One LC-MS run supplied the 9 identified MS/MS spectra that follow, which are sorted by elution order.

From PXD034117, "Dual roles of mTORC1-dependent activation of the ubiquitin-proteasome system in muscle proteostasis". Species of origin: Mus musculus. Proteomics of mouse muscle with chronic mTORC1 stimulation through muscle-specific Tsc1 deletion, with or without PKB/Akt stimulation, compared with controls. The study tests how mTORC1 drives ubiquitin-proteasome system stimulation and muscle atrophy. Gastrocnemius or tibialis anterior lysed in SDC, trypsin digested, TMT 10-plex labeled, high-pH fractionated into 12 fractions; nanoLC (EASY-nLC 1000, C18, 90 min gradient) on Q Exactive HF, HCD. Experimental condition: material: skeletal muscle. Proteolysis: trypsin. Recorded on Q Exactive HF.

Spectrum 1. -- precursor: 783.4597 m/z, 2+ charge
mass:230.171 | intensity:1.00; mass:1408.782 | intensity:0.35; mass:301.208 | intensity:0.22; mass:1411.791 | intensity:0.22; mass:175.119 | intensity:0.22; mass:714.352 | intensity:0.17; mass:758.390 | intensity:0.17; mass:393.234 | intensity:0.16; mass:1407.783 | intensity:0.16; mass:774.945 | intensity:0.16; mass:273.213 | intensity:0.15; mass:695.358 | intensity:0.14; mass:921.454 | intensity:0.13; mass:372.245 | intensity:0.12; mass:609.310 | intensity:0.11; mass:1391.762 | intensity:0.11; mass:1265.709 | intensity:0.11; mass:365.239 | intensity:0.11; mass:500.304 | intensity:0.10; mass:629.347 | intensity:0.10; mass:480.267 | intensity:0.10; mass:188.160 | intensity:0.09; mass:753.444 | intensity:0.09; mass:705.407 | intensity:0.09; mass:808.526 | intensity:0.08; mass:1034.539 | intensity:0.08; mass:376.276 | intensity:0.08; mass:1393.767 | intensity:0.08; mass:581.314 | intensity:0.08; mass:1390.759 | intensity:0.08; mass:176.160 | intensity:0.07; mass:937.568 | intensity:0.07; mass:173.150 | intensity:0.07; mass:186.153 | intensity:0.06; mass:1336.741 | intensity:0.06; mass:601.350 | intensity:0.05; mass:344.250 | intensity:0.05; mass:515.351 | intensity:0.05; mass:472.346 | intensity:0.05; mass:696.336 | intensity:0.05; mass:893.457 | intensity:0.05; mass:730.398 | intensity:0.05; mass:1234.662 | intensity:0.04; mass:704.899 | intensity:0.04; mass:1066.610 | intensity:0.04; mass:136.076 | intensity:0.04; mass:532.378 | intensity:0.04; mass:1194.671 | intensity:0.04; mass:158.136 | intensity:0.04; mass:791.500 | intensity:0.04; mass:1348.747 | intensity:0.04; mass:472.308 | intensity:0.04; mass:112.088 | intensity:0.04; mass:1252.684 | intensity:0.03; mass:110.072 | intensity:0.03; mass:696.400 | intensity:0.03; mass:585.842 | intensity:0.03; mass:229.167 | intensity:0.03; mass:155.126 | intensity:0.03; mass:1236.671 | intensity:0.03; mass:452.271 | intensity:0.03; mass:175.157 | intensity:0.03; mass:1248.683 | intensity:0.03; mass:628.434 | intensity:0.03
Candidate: [+229.1629]-AAQEEYIK[+229.1629]R
ID confidence: 0.99
Precursor mass error: +4.4 ppm
Stretches of unproven order: none
What each peak is:
- 112.088: immonium R-NH3
- 136.076: immonium Y
- 175.119: y1
- 230.171: tag ion
- 273.213: a1
- 301.208: b1
- 344.250: a2
- 372.245: b2
- 472.308: a3
- 500.304: b3
- 515.351: y2-NH3
- 532.378: y2
- 601.350: a4
- 628.434: y3-NH3
- 629.347: b4
- 696.400: b8²⁺
- 730.398: a5
- 758.390: b5
- 774.945: prec-NH3²⁺
- 791.500: y4-NH3
- 808.526: y4
- 893.457: a6
- 921.454: b6
- 937.568: y5
- 1034.539: b7
- 1066.610: y6
- 1194.671: y7
- 1248.683: y8-NH3
- 1265.709: y8

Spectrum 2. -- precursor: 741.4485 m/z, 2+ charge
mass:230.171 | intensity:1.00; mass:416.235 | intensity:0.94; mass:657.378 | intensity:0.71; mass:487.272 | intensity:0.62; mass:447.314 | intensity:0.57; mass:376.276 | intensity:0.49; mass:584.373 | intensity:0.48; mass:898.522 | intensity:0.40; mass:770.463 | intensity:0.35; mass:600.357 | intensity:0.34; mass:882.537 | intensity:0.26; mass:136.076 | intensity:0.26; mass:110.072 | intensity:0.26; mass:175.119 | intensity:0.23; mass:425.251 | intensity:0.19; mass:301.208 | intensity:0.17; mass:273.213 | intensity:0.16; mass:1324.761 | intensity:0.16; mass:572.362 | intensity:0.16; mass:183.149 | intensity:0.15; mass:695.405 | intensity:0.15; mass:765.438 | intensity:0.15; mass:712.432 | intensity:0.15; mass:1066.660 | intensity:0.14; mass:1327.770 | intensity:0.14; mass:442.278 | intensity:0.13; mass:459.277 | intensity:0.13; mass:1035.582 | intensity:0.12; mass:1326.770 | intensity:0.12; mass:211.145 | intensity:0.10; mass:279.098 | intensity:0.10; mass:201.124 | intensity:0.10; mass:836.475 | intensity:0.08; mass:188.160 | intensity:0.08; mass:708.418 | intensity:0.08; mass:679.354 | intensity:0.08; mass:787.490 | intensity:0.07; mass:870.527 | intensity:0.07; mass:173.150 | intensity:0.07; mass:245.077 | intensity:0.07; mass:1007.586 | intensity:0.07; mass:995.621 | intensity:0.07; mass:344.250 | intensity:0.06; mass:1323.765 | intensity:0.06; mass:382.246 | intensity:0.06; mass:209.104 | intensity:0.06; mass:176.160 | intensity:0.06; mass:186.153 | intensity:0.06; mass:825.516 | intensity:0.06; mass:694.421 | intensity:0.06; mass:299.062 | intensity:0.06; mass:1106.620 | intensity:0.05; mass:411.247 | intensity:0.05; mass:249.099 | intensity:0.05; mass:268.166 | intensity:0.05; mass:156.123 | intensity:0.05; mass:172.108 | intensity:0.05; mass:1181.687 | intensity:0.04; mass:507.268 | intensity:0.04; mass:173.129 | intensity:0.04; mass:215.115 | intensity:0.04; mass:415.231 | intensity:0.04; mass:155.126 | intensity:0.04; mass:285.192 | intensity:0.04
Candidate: [+229.1629]-ADAIGIQHAK[+229.1629]
ID confidence: 0.99
Precursor mass error: +3.8 ppm
Stretches of unproven order: none
What each peak is:
- 110.072: immonium H
- 209.104: int HA
- 230.171: tag ion
- 273.213: a1
- 301.208: b1
- 376.276: y1
- 416.235: b2
- 447.314: y2
- 459.277: a3
- 487.272: b3
- 572.362: a4
- 584.373: y3
- 600.357: b4
- 657.378: b5
- 694.421: y4-H2O
- 695.405: y4-NH3
- 712.432: y4
- 770.463: b6
- 825.516: y5
- 870.527: a7
- 882.537: y6
- 898.522: b7
- 995.621: y7
- 1007.586: a8
- 1035.582: b8
- 1066.660: y8
- 1106.620: b9
- 1181.687: y9

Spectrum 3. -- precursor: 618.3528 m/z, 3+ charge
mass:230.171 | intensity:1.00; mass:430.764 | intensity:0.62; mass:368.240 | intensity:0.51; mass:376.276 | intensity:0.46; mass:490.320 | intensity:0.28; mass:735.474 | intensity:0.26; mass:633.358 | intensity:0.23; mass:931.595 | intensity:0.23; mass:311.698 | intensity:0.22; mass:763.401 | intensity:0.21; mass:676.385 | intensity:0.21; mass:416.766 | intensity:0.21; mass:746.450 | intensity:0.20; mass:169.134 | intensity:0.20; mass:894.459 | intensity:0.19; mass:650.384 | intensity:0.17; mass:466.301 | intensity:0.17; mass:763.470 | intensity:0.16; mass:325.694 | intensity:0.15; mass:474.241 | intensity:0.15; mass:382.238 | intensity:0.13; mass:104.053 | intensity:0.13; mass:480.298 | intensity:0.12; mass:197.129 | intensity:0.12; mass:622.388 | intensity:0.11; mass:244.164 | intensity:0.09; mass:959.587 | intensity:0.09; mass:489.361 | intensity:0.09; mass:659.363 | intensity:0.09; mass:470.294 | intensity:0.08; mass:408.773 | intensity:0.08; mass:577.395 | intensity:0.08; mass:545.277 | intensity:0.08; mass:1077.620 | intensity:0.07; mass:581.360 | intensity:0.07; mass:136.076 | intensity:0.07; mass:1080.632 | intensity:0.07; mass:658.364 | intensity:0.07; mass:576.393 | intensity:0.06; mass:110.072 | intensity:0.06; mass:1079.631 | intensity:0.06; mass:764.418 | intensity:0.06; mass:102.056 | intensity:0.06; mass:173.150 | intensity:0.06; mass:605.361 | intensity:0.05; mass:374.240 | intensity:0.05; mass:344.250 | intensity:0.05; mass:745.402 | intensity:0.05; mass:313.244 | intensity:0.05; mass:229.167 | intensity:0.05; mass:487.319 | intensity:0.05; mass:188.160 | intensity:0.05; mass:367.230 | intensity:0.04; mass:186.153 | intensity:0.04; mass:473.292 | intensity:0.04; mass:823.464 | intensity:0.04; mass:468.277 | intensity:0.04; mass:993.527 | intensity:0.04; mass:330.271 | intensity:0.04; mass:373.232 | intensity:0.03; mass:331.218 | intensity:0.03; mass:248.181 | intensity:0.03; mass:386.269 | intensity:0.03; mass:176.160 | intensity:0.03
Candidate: [+229.1629]-RTYIPVMSGENK[+229.1629]
ID confidence: 0.99
Precursor mass error: +4.5 ppm
Stretches of unproven order: M7-S8, G9-E10
What each peak is:
- 102.056: immonium E
- 104.053: immonium M
- 136.076: immonium Y
- 169.134: int PV-CO
- 197.129: int PV
- 230.171: tag ion
- 244.164: b2²⁺
- 325.694: b3²⁺
- 373.232: b4-H2O²⁺
- 376.276: y1
- 382.238: b4²⁺
- 386.269: b1
- 430.764: b5²⁺
- 470.294: b2-NH3
- 473.292: y2-NH3
- 480.298: b6²⁺
- 487.319: b2
- 490.320: y2
- 622.388: a3
- 633.358: b3-NH3
- 650.384: b3
- 659.363: y4-NH3
- 676.385: y4
- 735.474: a4
- 745.402: y5-H2O
- 763.470: b4
- 894.459: y6
- 931.595: a6
- 959.587: b6
- 993.527: y7

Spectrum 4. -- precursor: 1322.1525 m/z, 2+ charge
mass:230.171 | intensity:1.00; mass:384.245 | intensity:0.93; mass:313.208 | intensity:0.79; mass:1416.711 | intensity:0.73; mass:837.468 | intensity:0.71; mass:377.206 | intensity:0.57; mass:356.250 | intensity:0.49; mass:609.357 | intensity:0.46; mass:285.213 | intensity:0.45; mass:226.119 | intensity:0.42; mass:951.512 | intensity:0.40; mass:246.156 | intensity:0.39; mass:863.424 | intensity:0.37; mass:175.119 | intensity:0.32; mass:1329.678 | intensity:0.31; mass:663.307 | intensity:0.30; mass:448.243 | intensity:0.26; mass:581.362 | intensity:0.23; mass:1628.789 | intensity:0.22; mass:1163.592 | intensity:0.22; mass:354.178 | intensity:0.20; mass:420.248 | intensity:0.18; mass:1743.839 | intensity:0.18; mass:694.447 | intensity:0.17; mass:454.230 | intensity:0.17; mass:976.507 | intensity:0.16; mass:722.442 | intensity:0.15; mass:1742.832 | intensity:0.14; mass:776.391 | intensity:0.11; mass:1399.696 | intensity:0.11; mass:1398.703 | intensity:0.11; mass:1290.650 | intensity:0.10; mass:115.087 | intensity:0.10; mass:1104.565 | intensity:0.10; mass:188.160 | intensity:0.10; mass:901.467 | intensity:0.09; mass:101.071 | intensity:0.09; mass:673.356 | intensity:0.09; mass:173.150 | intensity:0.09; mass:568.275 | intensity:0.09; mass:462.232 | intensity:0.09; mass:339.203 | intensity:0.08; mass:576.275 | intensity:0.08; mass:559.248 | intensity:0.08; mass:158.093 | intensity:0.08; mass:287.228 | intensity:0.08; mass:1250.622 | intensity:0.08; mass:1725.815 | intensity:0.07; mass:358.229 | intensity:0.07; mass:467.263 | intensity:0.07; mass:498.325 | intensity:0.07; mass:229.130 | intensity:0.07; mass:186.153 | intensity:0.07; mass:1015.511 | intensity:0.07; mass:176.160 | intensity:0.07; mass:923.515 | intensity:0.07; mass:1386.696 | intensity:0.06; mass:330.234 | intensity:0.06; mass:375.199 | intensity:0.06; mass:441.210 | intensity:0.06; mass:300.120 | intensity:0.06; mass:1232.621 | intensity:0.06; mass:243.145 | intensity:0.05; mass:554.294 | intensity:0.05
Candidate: [+229.1629]-M[+15.9949]APQLDNPDSPQQISISNSEAR
ID confidence: 0.99
Precursor mass error: +3.6 ppm
Stretches of unproven order: P3-Q4, L5-D6, P8-D9
What each peak is:
- 101.071: immonium Q
- 158.093: y1-NH3
- 175.119: y1
- 229.130: y2-NH3
- 230.171: tag ion
- 246.156: y2
- 300.120: int PDS
- 339.203: int PQL
- 354.178: int PQQ
- 375.199: y3
- 377.206: b1
- 384.245: b2-CH4SO
- 420.248: a2
- 441.210: int SPQQ
- 448.243: b2
- 454.230: int PQLD
- 462.232: y4
- 467.263: int PQQI
- 554.294: int PQQIS
- 559.248: y5-NH3
- 568.275: int PQLDN
- 576.275: y5
- 609.357: b4-CH4SO
- 663.307: y6
- 673.356: b4
- 722.442: b5-CH4SO
- 776.391: y7
- 837.468: b6-CH4SO
- 863.424: y8
- 901.467: b6
- 951.512: b7-CH4SO
- 976.507: y9
- 1015.511: b7
- 1104.565: y10
- 1163.592: b9-CH4SO
- 1232.621: y11
- 1250.622: b10-CH4SO
- 1329.678: y12
- 1398.703: y13-H2O
- 1399.696: y13-NH3
- 1416.711: y13
- 1628.789: y15
- 1725.815: y16-NH3
- 1742.832: y16
- 1743.839: y16 13C

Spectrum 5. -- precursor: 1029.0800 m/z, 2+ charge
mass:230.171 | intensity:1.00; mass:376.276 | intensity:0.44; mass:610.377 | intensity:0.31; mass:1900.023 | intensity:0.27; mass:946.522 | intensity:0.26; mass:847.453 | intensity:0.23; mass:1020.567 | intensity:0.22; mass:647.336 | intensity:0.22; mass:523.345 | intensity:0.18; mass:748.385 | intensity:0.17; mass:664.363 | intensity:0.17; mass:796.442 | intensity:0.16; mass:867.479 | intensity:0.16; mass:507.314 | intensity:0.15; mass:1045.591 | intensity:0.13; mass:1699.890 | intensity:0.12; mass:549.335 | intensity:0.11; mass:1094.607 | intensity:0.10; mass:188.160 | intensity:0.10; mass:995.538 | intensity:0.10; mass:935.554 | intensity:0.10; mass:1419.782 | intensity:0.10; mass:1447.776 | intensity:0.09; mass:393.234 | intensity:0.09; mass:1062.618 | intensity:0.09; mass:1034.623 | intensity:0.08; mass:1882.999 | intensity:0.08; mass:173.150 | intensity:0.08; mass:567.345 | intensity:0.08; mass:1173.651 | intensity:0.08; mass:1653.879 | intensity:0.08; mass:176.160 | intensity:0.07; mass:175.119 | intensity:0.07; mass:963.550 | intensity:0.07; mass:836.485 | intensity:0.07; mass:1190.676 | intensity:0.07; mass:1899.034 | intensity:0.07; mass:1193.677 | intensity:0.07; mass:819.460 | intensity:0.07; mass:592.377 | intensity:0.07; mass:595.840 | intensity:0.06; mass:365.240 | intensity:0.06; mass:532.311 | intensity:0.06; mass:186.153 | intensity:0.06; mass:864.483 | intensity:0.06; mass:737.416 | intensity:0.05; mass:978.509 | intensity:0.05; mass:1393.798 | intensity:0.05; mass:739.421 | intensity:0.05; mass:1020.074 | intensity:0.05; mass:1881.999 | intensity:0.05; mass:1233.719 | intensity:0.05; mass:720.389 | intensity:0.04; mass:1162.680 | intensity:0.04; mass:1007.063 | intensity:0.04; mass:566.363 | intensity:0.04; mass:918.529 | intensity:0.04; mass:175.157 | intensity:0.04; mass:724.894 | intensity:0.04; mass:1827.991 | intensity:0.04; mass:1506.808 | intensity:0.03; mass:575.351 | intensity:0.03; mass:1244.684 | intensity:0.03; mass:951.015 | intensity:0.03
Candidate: [+229.1629]-YRDTVVVQAGESFK[+229.1629]
ID confidence: 0.99
Precursor mass error: +4.6 ppm
Stretches of unproven order: T4-V5
What each peak is:
- 230.171: tag ion
- 365.240: a1
- 376.276: y1
- 393.234: b1
- 523.345: y2
- 532.311: b2-NH3
- 549.335: b2
- 595.840: b8²⁺
- 610.377: y3
- 647.336: b3-NH3
- 664.363: b3
- 739.421: y4
- 748.385: b4-NH3
- 796.442: y5
- 836.485: a5
- 847.453: b5-NH3
- 864.483: b5
- 867.479: y6
- 935.554: a6
- 946.522: b6-NH3
- 963.550: b6
- 978.509: y7-NH3
- 995.538: y7
- 1020.074: prec-H2O²⁺
- 1020.567: prec-NH3²⁺
- 1034.623: a7
- 1045.591: b7-NH3
- 1062.618: b7
- 1094.607: y8
- 1162.680: a8
- 1173.651: b8-NH3
- 1190.676: b8
- 1193.677: y9
- 1244.684: b9-NH3
- 1393.798: y11
- 1419.782: a11
- 1447.776: b11

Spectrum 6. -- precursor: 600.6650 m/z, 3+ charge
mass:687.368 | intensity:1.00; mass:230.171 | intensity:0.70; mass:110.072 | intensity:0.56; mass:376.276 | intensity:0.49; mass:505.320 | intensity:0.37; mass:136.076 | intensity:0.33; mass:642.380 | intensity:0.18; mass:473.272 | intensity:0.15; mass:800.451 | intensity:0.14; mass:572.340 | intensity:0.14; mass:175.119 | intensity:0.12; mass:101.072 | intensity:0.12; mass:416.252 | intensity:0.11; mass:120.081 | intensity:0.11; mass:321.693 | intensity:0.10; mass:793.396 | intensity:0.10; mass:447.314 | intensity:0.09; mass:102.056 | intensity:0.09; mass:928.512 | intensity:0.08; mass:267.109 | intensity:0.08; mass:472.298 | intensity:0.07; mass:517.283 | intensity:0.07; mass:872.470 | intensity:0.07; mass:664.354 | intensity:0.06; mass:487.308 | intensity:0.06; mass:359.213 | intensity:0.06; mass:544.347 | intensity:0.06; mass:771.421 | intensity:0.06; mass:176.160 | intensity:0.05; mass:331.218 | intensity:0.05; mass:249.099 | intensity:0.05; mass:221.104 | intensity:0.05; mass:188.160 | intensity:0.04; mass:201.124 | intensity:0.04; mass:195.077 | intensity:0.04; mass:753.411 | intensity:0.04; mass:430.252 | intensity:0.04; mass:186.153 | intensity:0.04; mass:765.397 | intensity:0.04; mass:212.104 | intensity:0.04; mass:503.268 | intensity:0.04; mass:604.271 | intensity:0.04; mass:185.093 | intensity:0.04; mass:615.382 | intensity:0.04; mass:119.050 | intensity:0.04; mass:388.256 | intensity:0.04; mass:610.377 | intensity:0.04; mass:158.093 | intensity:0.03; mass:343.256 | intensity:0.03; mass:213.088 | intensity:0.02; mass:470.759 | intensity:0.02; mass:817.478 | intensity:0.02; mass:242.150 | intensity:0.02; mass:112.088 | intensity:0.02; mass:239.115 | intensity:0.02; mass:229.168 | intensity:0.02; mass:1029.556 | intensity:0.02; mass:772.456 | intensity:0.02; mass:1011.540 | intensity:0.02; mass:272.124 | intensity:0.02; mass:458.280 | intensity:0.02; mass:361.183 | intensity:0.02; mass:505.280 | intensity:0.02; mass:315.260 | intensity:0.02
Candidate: [+229.1629]-WGVDLQTEHEK[+229.1629]
ID confidence: 0.99
Precursor mass error: +6.2 ppm
Stretches of unproven order: none
What each peak is:
- 101.072: immonium Q
- 102.056: immonium E
- 110.072: immonium H
- 230.171: tag ion
- 239.115: int EH-CO
- 242.150: int LQ
- 249.099: int EH-H2O
- 267.109: int EH
- 272.124: int GVD
- 321.693: y3²⁺
- 376.276: y1
- 388.256: a1
- 416.252: b1
- 473.272: b2
- 487.308: y2-H2O
- 505.320: y2
- 544.347: a3
- 572.340: b3
- 642.380: y3
- 664.354: y9²⁺
- 687.368: b4
- 753.411: y4-H2O
- 771.421: y4
- 772.456: a5
- 800.451: b5
- 872.470: y5
- 928.512: b6
- 1011.540: b7-H2O
- 1029.556: b7
Probably mixed in: [+229.1629]-EASFEYLQNEGER [z=3] - y1 175.119, y3 361.183, b2 430.252, b3 517.283, y5 604.271, b5 793.396

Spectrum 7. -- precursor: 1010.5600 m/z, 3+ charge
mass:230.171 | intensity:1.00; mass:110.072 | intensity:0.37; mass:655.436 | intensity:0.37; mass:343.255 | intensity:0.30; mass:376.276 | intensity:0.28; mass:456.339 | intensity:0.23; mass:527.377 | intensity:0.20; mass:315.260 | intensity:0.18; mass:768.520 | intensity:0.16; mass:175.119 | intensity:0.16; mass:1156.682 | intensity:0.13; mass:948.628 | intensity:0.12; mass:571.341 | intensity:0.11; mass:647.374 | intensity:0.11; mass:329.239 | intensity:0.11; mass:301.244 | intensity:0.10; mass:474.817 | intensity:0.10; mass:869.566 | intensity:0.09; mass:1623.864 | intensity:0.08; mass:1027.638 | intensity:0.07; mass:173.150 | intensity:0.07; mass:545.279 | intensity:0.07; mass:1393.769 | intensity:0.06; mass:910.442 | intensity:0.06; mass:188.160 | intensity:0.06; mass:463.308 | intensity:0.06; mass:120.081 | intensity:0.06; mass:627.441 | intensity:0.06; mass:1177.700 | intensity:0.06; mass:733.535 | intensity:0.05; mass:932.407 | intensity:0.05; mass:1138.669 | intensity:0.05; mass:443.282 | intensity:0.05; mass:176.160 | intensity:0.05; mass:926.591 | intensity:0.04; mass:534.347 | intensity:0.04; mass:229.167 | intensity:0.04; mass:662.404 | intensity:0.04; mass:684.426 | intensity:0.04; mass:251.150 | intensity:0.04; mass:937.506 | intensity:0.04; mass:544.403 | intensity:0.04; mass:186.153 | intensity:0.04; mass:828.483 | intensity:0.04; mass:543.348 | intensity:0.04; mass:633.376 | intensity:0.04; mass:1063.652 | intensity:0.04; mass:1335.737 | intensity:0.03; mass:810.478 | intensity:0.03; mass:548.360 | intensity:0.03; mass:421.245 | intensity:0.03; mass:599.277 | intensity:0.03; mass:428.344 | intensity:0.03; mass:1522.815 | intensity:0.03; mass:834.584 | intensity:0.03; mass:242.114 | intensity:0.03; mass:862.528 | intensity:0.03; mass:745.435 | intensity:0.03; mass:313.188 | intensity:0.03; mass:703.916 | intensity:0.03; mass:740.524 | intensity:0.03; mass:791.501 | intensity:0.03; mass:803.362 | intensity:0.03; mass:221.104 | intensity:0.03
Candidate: [+229.1629]-ILAQITGTEHLTESENDNTK[+229.1629]K[+229.1629]
ID confidence: 0.90
Precursor mass error: -2.2 ppm
Stretches of unproven order: S14-E15
What each peak is:
- 110.072: immonium H
- 230.171: tag ion
- 251.150: int HL
- 313.188: int LAQ
- 315.260: a1
- 343.255: b1
- 376.276: y1
- 428.344: a2
- 456.339: b2
- 474.817: y4²⁺
- 527.377: b3
- 627.441: a4
- 647.374: b10²⁺
- 655.436: b4
- 703.916: b11²⁺
- 733.535: y2
- 740.524: a5
- 745.435: b12-H2O²⁺
- 768.520: b5
- 834.584: y3
- 869.566: b6
- 926.591: b7
- 937.506: y12²⁺
- 948.628: y4
- 1027.638: b8
- 1063.652: y5
- 1138.669: b9-H2O
- 1156.682: b9
- 1177.700: y6
- 1393.769: y8
- 1522.815: y9
- 1623.864: y10

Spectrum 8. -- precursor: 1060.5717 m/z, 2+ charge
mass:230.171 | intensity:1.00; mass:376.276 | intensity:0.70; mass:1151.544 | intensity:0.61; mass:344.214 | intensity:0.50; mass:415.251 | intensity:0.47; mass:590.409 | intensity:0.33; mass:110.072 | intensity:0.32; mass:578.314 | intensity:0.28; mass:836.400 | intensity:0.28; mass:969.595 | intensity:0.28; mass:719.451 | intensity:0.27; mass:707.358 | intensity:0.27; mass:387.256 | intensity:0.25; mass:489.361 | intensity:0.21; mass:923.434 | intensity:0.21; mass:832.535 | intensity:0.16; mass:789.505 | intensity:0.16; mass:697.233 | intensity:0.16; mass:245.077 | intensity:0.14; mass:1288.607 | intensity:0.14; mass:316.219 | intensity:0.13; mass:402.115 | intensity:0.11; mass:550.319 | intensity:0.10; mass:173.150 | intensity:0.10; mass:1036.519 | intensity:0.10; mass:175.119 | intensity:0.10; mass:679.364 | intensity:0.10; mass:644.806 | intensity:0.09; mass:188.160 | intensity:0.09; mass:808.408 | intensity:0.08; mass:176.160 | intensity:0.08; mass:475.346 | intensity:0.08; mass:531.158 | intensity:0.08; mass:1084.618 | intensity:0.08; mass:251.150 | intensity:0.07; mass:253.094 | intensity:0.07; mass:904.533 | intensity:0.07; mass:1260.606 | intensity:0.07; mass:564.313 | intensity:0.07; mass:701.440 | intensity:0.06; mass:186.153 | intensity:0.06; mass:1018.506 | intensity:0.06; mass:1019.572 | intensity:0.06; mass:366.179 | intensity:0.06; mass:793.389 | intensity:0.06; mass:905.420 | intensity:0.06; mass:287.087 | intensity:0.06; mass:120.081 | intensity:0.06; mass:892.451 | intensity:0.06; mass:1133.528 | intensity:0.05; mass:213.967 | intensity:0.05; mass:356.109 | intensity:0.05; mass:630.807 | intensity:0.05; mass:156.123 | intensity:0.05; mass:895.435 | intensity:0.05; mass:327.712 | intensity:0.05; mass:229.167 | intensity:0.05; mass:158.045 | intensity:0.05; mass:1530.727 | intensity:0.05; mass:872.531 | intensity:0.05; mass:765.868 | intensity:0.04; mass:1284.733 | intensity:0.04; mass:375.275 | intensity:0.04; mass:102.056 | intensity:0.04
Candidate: [+229.1629]-NAYEESLDHLETLK[+229.1629]
ID confidence: 0.99
Precursor mass error: +4.0 ppm
Stretches of unproven order: none
What each peak is:
- 102.056: immonium E
- 110.072: immonium H
- 230.171: tag ion
- 251.150: int HL
- 253.094: int DH
- 316.219: a1
- 344.214: b1
- 366.179: int LDH
- 376.276: y1
- 387.256: a2
- 415.251: b2
- 489.361: y2
- 550.319: a3
- 578.314: b3
- 590.409: y3
- 644.806: b9²⁺
- 679.364: a4
- 701.440: y4-H2O
- 707.358: b4
- 719.451: y4
- 765.868: b11²⁺
- 808.408: a5
- 832.535: y5
- 836.400: b5
- 895.435: a6
- 905.420: b6-H2O
- 923.434: b6
- 969.595: y6
- 1018.506: b7-H2O
- 1036.519: b7
- 1084.618: y7
- 1133.528: b8-H2O
- 1151.544: b8
- 1260.606: a9
- 1284.733: y9
- 1288.607: b9
- 1530.727: b11

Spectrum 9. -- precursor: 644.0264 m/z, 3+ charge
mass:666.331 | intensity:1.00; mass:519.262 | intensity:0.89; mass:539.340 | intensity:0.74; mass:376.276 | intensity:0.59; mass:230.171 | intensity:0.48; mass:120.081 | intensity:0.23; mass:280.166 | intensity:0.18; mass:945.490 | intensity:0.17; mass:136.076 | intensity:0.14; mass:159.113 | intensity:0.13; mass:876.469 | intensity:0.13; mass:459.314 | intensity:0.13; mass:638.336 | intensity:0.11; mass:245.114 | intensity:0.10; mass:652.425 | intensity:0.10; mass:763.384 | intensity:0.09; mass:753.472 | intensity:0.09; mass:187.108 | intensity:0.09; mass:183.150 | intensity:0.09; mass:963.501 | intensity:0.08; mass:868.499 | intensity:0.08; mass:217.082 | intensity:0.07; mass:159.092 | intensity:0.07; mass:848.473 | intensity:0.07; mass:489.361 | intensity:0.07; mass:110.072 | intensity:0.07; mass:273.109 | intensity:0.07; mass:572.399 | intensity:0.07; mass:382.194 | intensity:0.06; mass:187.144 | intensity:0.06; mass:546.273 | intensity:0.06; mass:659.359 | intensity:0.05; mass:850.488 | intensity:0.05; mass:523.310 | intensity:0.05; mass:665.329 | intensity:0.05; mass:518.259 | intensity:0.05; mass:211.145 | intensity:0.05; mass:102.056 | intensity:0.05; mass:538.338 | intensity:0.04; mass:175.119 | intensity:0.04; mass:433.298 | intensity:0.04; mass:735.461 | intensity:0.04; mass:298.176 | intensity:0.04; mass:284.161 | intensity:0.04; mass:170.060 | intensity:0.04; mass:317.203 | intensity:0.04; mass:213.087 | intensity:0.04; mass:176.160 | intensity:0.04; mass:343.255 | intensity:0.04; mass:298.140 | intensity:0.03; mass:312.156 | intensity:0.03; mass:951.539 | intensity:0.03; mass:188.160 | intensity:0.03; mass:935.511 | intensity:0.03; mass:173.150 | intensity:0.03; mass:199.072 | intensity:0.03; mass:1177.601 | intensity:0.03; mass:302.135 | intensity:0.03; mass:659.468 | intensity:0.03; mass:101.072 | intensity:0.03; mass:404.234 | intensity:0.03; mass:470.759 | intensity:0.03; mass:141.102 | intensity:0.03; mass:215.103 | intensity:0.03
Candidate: [+229.1629]-SSDFPLSVDTIYK[+229.1629]
ID confidence: 0.99
Precursor mass error: +3.8 ppm
Stretches of unproven order: none
What each peak is:
- 120.081: immonium F
- 136.076: immonium Y
- 159.113: int SV-CO
- 183.150: int PL-CO
- 187.108: int SV
- 199.072: int DT-H2O
- 211.145: int PL
- 215.103: int VD
- 217.082: int DT
- 230.171: tag ion
- 280.166: int PLS-H2O
- 298.176: int PLS
- 302.135: int SVD
- 317.203: b1
- 376.276: y1
- 404.234: b2
- 519.262: b3
- 539.340: y2
- 638.336: a4
- 652.425: y3
- 666.331: b4
- 735.461: y4-H2O
- 753.472: y4
- 763.384: b5
- 848.473: a6
- 850.488: y5-H2O
- 868.499: y5
- 876.469: b6
- 935.511: a7
- 945.490: b7-H2O
- 963.501: b7
- 1177.601: b9